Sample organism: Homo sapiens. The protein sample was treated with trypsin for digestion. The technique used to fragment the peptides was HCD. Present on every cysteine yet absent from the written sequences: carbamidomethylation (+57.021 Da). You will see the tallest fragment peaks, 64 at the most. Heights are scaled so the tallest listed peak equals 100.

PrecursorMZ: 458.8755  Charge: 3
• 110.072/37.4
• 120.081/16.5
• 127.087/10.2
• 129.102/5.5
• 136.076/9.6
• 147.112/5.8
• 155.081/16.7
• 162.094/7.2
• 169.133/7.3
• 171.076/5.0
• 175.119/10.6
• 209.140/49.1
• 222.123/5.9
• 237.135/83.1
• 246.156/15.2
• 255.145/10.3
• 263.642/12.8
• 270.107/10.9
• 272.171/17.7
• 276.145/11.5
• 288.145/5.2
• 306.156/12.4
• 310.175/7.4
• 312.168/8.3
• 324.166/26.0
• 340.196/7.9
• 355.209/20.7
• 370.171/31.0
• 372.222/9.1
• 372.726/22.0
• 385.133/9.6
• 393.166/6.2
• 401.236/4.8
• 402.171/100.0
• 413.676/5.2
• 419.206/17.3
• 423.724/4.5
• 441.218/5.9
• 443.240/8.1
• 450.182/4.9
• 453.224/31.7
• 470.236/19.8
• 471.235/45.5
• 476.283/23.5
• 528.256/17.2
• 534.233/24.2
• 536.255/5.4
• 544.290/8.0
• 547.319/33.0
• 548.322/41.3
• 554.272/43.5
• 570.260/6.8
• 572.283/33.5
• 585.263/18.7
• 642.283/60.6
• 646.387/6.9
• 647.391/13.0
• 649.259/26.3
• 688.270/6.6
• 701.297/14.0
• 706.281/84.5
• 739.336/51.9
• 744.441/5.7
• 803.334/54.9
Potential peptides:
#1 HVSFTPGDDM(ox)PR (0.99)
PTMs: oxidation on M10; Mass error: +0.9 ppm; Matched intensity: 75%; Bonds covered: 10 of 11; Stretches of unproven order: H1-V2
Peak assignments:
ion	m/z
H immonium	110.072
F immonium	120.081
internal PG-CO	127.087
internal PG	155.081
y1+	175.119
a2+	209.140
b2+	237.135
y2-NH3+	255.145
internal PGD	270.107
y2+	272.171
b3-H2O+	306.156
b3+	324.166
y3-CH4SO+	355.209
y7-CH4SO++	370.171
internal PGDD	385.133
y7-H2O++	393.166
y7++	402.171
y3+	419.206
a4+	443.240
b4-H2O+	453.224
y4-CH4SO+	470.236
b4+	471.235
y4+	534.233
a5+	544.290
b5-H2O+	554.272
b5+	572.283
y5-CH4SO+	585.263
y6-CH4SO+	642.283
y5+	649.259
y6-H2O+	688.270
y6+	706.281
y7-CH4SO+	739.336
y7+	803.334